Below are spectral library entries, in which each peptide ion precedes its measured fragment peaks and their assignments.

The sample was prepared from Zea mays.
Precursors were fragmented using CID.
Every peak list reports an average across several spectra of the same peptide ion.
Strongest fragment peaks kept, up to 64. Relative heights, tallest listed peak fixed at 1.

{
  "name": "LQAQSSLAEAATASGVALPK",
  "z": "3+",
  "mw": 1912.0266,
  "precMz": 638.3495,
  "peaks": {"227.172": 0.230, "244.159": [0.097, "y2"], "298.207": 0.118, "327.160": 0.098, "464.732": 0.095, "467.729": 0.117, "469.235": 0.107, "489.249": 0.789, "524.767": 0.341, "584.367": [0.182, "y6"], "586.293": 0.073, "615.310": 0.100, "651.333": 0.164, "671.399": [0.439, "y7"], "728.388": [0.145, "b7"], "731.342": 0.052, "742.434": [0.298, "y8"], "752.381": 0.118, "799.414": [0.135, "b8"], "809.404": 0.589, "843.479": [0.488, "y9"], "880.438": 0.730, "914.516": [0.223, "y10"], "928.460": [0.187, "b9"], "933.451": 0.100, "977.487": 1.000, "985.549": [0.129, "y11"], "999.495": [0.062, "b10"], "1048.532": 0.386}
}
Confidence: 0.99

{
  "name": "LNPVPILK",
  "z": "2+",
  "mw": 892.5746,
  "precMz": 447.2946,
  "peaks": {"213.154": 0.038, "228.130": [0.105, "b2"], "244.160": 0.264, "246.105": 0.036, "255.138": 0.043, "272.167": 0.182, "273.165": 0.041, "281.133": 0.038, "290.199": 0.042, "310.206": [0.357, "int(VPI)"], "311.165": [0.053, "int(NPV)"], "312.207": 0.052, "314.172": 0.039, "321.183": 0.084, "333.723": [0.212, "y6(2+)"], "336.177": 0.145, "357.239": 0.141, "362.208": 0.042, "364.684": 0.117, "371.237": 0.141, "373.722": 0.082, "374.706": 0.042, "390.191": 0.074, "393.200": 0.036, "395.296": 0.176, "403.204": 0.053, "407.224": [0.060, "b4-NH3"], "418.706": 0.040, "421.706": 0.141, "423.291": [0.224, "int(VPIL)"], "424.250": [0.057, "b4"], "424.288": [0.054, "int(VPIL)+i"], "444.190": 0.082, "470.326": [0.190, "y4"], "472.185": 0.074, "474.251": 0.036, "478.253": 0.068, "479.228": 0.109, "503.274": 0.041, "506.764": 0.082, "520.301": 0.091, "534.296": 0.244, "537.332": 0.048, "563.299": 0.130, "569.395": [0.258, "y5"], "571.254": 0.159, "579.375": 0.049, "586.273": 0.065, "643.298": 0.093, "643.364": 0.070, "658.381": 0.095, "666.444": [1.000, "y6"], "668.440": 0.070, "671.347": 0.116, "717.371": 0.036, "728.383": 0.081, "741.358": 0.066, "780.487": [0.181, "y7"], "786.401": 0.091, "791.450": 0.038, "842.414": 0.612, "956.511": 0.041, "1012.518": 0.077, "1013.525": 0.182}
}
Confidence: 0.95